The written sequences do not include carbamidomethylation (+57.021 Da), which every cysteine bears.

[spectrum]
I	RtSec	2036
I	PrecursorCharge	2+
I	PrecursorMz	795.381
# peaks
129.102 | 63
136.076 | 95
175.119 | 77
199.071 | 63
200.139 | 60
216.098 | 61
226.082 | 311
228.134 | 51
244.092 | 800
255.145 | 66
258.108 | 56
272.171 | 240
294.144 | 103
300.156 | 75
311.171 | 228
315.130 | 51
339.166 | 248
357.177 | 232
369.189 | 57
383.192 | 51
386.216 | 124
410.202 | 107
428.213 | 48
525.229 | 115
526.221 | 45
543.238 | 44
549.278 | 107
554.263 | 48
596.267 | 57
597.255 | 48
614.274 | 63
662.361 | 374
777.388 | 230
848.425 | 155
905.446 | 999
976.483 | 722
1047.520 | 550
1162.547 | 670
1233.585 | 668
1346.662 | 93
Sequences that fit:
* ENIADAAGADLYNPR (confidence 0.99)
Formula: C67H104N20O25
Bonds covered: 13 of 14
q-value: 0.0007
Ion assignments: y1 +R = 175.119, y2 +P = 272.171, y3 +N = 386.216, y4 +Y = 549.278, y5 +L = 662.361, y6 +D = 777.388, y7 +A = 848.425, y8 +G = 905.446, y9 +A = 976.483, y10 +A = 1047.520, y11 +D = 1162.547, y12 +A = 1233.585, y13 +I = 1346.662, b2 +EN = 244.092, b3 +I = 357.177, b4 +A = 428.213, b5 +D = 543.238, b6 +A = 614.274, y2-NH3 = 255.145, y3-NH3 = 369.189, b2-H2O = 226.082, b3-H2O = 339.166, b4-H2O = 410.202, b5-H2O = 525.229, b6-H2O = 596.267, b6-NH3 = 597.255, a2 = 216.098, internal-NI-CO = 200.139, internal-NI = 228.134, internal-ADA = 258.108, internal-IAD = 300.156, internal-DAAG = 315.130, immonium Y = 136.076

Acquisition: The proteins underwent trypsin digestion. Tandem mass spectra were obtained on Q Exactive HF by means of HCD fragmentation.